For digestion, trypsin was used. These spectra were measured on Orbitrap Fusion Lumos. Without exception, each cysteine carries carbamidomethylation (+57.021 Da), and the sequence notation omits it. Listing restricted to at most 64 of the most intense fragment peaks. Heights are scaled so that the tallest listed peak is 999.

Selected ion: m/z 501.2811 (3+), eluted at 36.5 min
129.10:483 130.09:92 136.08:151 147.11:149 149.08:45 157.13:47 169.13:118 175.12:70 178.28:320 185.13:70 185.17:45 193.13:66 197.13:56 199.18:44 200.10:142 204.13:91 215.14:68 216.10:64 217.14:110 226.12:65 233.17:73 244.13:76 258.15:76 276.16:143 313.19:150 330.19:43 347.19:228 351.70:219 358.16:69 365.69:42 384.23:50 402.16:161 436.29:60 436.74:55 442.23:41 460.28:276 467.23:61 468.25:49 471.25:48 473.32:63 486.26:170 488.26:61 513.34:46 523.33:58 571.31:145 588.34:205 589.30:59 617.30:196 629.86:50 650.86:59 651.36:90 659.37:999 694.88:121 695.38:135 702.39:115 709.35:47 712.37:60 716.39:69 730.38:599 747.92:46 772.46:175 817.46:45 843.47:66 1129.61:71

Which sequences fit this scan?
IMKDELIAQLAEK
ID confidence: high, 99%

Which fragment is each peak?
{"y1-18": 129.10, "y1-17": 130.09, "y1": 147.11, "int IA-28": 157.13, "int IA": 185.13, "int AQ": 200.10, "a2": 217.14, "int KD": 244.13, "y2-18": 258.15, "y2": 276.16, "int IAQ": 313.19, "y6^2": 330.19, "y3": 347.19, "int DEL": 358.16, "b6^2": 365.69, "int AQLA": 384.23, "int QLAE": 442.23, "y4": 460.28, "int DELI": 471.25, "int KDEL": 486.26, "b4": 488.26, "y5-17": 571.31, "y5": 588.34, "a5": 589.30, "b5": 617.30, "y6": 659.37, "y12^2": 694.88, "y12^2 iso1": 695.38, "a6": 702.39, "b6-18": 712.37, "b6": 730.38, "y7": 772.46, "b7": 843.47, "y10": 1129.61}

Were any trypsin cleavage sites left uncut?
The peptide has 1, after K3.

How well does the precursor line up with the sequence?
Using the theoretical m/z of 501.2813, one obtains an error of -0.5 ppm.

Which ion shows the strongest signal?
At m/z 659.37: y6, corresponding to the last 6 residues (AQLAEK), charge 1+.

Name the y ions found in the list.
y1, y2, y3, y4, y5, y6, y7, y10 and y12.